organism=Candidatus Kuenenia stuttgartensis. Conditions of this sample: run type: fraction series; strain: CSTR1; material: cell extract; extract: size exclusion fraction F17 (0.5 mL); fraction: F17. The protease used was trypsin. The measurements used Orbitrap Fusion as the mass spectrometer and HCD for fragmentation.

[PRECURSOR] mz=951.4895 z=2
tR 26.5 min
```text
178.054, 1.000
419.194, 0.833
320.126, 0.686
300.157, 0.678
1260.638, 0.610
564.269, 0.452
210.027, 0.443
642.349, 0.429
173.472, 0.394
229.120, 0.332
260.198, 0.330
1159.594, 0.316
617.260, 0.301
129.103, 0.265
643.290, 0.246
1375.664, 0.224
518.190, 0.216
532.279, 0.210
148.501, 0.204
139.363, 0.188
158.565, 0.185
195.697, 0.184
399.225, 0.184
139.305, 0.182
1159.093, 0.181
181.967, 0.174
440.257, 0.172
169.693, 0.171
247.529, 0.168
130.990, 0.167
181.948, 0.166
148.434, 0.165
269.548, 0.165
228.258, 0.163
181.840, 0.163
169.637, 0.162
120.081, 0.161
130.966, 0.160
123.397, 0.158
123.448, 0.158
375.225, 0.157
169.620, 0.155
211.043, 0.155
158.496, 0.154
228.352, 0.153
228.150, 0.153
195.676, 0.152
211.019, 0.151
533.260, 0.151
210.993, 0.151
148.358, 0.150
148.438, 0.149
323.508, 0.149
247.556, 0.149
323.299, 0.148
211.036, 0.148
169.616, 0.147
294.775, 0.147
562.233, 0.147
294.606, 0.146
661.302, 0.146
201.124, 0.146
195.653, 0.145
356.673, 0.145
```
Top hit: VEAVKDPVC(cam)GMDIIDIK (confidence 0.90)
Elemental formula: C82H140N20O27S2 | Mass error: +0.3 ppm | Cleavages seen: 7 of 16 | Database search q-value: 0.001 | Species: Kuenenia stuttgartiensis | Precursor neutral mass: 1900.964 Da | Stretches of unproven order: V1-E2, P7-I14, I16-K17
Fragment ions:
129.103 y1-H2O
201.124 a2
229.120 b2
260.198 y2
300.157 b3
375.225 y3
399.225 b4
642.349 b6
1260.638 y11
1375.664 y12